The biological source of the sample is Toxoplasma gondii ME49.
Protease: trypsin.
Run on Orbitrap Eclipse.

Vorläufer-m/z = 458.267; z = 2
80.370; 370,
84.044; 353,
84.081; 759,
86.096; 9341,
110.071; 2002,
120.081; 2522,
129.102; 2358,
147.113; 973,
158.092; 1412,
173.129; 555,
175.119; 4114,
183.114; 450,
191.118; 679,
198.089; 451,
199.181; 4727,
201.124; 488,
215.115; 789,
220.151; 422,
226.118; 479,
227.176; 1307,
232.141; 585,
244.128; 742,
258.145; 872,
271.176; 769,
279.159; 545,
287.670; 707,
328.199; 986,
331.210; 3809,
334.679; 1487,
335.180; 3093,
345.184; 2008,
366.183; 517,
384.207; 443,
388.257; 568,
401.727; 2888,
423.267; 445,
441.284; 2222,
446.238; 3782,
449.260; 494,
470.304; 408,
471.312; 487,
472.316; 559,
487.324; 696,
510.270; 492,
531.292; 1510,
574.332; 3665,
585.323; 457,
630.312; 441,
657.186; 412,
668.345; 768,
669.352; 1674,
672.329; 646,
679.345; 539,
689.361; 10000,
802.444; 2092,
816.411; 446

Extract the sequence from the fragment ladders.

In neutral form, the 2+ precursor at m/z 458.267 has a mass of 914.519 Da.

Series: y; read from: C-terminus; start: water plus a proton (19.018):
y1 175.119: +156.101 = R
y2 232.141: +57.022 = G
y3 331.210: +99.069 = V
y4 446.238: +115.028 = D
y5 574.332: +128.094 = K
y6 689.361: +115.029 = D
y7 802.444: +113.083 = L/I
Intact peptide (MH+) less the final y ion: 113.08 = L/I

b ladder from the N-terminus, baseline proton = 1.007:
b2 227.176: +226.169 = perhaps L/I + L/I
b? 585.323: +358.147 = a gap (residues unknown)
Last b ion to MH+ minus water: 312.19 = perhaps R + R

Matched to LLDKDVGR, 914.519 Da calc. The steps do not tell L from I, so the letters chosen there are not shown by the ladders.

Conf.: firm, 99%
Matched peaks: 689.361 y6, 86.096 imm(L/I), 199.181 a2, 175.119 y1, 331.210 y3, 446.238 y4, 574.332 y5, 401.727 y7^2+, 802.444 y7, 345.184 y6^2+, 158.092 y1-17, 227.176 b2, 215.115 y2-17, 84.081 imm(K-17), 244.128 int(DK), 287.670 y5^2+, 672.329 y6-17, 232.141 y2, 279.159 y5-17^2+, 449.260 p-18^2+, 585.323 b5